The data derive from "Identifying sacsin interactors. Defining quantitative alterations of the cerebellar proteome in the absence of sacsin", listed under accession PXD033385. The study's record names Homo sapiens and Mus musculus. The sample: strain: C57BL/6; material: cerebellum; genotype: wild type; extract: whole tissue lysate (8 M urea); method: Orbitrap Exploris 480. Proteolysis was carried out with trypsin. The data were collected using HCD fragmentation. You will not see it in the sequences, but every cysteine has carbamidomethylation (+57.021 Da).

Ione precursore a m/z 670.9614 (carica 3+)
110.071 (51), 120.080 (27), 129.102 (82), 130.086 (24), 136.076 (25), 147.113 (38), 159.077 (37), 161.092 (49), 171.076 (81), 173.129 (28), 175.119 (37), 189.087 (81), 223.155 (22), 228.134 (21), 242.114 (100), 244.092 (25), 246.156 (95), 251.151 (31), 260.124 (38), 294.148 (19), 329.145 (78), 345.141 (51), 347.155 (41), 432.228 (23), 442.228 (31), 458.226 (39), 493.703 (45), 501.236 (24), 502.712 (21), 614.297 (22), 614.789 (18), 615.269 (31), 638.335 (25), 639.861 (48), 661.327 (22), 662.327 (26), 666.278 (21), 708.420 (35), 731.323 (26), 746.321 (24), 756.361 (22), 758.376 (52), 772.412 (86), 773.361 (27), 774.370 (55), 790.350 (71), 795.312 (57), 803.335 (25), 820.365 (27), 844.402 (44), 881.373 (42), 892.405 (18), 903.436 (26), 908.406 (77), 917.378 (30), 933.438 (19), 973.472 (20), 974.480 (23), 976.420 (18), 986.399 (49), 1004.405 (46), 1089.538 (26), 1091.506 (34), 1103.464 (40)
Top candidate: N(+0.98)RDVEMGNSVIEENEM(+15.99)K
Reliability: 0.95
Lower-ranked matches: -
Molecular formula: C79H131N23O34S2 | Monoisotopic mass: 2009.8670 Da | Precursor mass error: -2.3 ppm | Bonds covered: 10 of 16 | Residues the ladder does not order: N1-E5, E13-E15
Matched peaks:
110.071 (51) = ?, 120.080 (27) = ?, 129.102 (82) = y1-H2O, 130.086 (24) = y1-NH3, 136.076 (25) = ?, 147.113 (38) = y1, 159.077 (37) = ?, 161.092 (49) = ?, 171.076 (81) = ?, 173.129 (28) = ?, 175.119 (37) = ?, 189.087 (81) = ?, 223.155 (22) = ?, 228.134 (21) = ?, 242.114 (100) = ?, 244.092 (25) = ?, 246.156 (95) = ?, 251.151 (31) = ?, 260.124 (38) = ?, 294.148 (19) = y2, 329.145 (78) = ?, 345.141 (51) = ?, 347.155 (41) = ?, 432.228 (23) = ?, 442.228 (31) = ?, 458.226 (39) = ?, 493.703 (45) = b9-H2O^2, 501.236 (24) = ?, 502.712 (21) = b9^2, 614.297 (22) = ?, 614.789 (18) = ?, 615.269 (31) = b5, 638.335 (25) = ?, 639.861 (48) = ?, 661.327 (22) = ?, 662.327 (26) = ?, 666.278 (21) = y5, 708.420 (35) = ?, 731.323 (26) = y6-CH4SO, 746.321 (24) = b6, 756.361 (22) = ?, 758.376 (52) = ?, 772.412 (86) = ?, 773.361 (27) = ?, 774.370 (55) = ?, 790.350 (71) = ?, 795.312 (57) = y6, 803.335 (25) = b7, 820.365 (27) = ?, 844.402 (44) = y7-CH4SO, 881.373 (42) = ?, 892.405 (18) = ?, 903.436 (26) = ?, 908.406 (77) = y7, 917.378 (30) = b8, 933.438 (19) = ?, 973.472 (20) = ?, 974.480 (23) = ?, 976.420 (18) = a9, 986.399 (49) = b9-H2O, 1004.405 (46) = b9, 1089.538 (26) = ?, 1091.506 (34) = ?, 1103.464 (40) = b10